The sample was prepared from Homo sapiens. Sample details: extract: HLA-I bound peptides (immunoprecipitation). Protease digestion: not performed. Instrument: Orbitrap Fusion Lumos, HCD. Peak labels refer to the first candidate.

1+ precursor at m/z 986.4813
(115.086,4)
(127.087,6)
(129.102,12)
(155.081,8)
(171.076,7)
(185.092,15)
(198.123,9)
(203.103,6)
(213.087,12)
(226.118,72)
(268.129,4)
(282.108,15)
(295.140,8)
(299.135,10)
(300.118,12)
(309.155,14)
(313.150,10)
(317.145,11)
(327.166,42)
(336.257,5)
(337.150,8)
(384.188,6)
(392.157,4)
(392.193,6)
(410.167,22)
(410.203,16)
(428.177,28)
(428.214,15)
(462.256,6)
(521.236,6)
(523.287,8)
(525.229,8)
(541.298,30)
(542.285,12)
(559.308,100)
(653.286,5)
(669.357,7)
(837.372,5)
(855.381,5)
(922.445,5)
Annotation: 462.256 is y4 | 559.308 is y5 +P | 213.087 is b2 +DP | 300.118 is b3 +S | 428.177 is b4 +Q | 525.229 is b5 +P | 653.286 is b6 +Q | 855.381 is b8 +TT | 541.298 is y5-H2O | 542.285 is y5-NH3 | 669.357 is y6-H2O | 410.167 is b4-H2O | 837.372 is b8-H2O | 185.092 is a2 | 198.123 is int. QP-CO | 203.103 is int. TT | 226.118 is int. QP | 295.140 is int. PSQ-H2O | 309.155 is int. PQT-H2O | 313.150 is int. PSQ | 327.166 is int. PQT | 410.203 is int. PSQP | 428.214 is int. PQTT
Proposed peptides:
- DPSQPQTTI | 99%
Mods: none
Elemental formula: C41H67N11O17
Monoisotopic mass: 985.4716 Da
Backbone bonds with an ion: 6 of 8
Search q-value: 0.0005
Order taken from the database: D1-P2